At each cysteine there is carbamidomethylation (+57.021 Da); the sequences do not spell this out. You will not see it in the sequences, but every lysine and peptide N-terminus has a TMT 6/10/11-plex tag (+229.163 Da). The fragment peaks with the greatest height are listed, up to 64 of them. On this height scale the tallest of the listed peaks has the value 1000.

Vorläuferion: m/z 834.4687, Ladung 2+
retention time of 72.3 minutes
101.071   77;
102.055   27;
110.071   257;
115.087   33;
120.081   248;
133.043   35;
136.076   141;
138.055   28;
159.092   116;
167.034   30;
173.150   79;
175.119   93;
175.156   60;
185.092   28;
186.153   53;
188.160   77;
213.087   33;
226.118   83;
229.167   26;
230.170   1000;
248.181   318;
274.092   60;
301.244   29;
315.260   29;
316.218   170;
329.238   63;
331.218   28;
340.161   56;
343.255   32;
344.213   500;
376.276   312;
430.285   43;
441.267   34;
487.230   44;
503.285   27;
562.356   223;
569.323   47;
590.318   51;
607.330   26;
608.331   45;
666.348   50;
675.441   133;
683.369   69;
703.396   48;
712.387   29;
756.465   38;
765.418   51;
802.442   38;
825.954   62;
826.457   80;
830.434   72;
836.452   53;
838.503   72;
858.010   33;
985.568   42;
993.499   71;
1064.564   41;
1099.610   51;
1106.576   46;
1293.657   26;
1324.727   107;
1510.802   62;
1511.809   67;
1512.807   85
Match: NPQNFYLWK
Estimated confidence: 99%
Formula: C75[13C]8H120N16[15N]2O18 | Calculated mass: 1666.9237 Da | Intensity explained: 65% | Bond coverage: 8 of 8 | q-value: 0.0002 | Protein match: Amyloid beta A4 precursor protein-binding family B member 1-interacting protein (APBB1IP, I3JGU0) | Position in protein: 264-272 | Taxon: Oreochromis niloticus | Observed mass: 1666.923 Da | Order taken from the database: none
Matched peaks: 376.28 y1, 562.36 y2, 675.44 y3, 838.50 y4, 985.57 y5, 1099.61 y6, 1324.73 y8, 344.21 b1, 441.27 b2, 569.32 b3, 683.37 b4, 830.43 b5, 993.50 b6, 1106.58 b7, 666.35 b4-NH3, 316.22 a1, 802.44 a5, 825.95 prec-NH3(2+), 226.12 int. PQ, 340.16 int. PQN, 487.23 int. PQNF, 101.07 Q immonium, 120.08 F immonium, 136.08 Y immonium, 159.09 W immonium, 230.17 tag ion, 826.46 prec-NH3(2+)+i

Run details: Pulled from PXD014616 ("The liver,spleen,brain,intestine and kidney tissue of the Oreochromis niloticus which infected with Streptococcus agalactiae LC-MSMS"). This one is from Oreochromis niloticus niloticus. Sample conditions: fraction: 10. Cleavage enzyme: trypsin. Run on Q Exactive, fragmented with HCD.